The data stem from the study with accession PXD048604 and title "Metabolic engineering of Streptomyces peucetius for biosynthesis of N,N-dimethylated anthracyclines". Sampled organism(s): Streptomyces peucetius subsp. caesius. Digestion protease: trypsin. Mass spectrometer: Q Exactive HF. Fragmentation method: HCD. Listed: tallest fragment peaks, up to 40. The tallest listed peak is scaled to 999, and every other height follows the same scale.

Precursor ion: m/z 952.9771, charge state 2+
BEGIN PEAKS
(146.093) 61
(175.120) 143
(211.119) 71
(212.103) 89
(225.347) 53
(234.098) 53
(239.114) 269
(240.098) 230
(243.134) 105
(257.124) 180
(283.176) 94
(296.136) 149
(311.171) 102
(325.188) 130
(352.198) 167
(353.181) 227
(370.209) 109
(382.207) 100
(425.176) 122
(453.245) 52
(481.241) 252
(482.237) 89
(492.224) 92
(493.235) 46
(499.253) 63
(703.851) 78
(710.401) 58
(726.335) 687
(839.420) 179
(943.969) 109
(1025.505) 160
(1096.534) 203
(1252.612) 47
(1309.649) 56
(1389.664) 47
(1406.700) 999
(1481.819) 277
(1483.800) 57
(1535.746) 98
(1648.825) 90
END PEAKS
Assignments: y1 (175.120), int(PGG) (212.103), b2-H2O (239.114), b2-NH3 (240.098), int(LE) (243.134), b2 (257.124), int(PGGV) (311.171), b3-H2O (352.198), b3-NH3 (353.181), b3 (370.209), int(PGGVA) (382.207), b4-H2O (481.241), y4 (492.224), b4 (499.253), y13++ (703.851), y6 (726.335), y7 (839.420), parent-H2O++ (943.969), y8 (1025.505), y9 (1096.534), y12 (1309.649), y13-NH3 (1389.664), y13 (1406.700), y14 (1535.746), y15 (1648.825)
Proposed peptides:
* QQLEPGGVAWLPHGMER, almost certain, 99%
Molecular formula: C84H129N25O24S; Calculated mass: 1903.9363 Da; Precursor mass error: +1.8 ppm; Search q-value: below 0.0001; Order taken from the database: G6-V8, P12-H13, G14-E16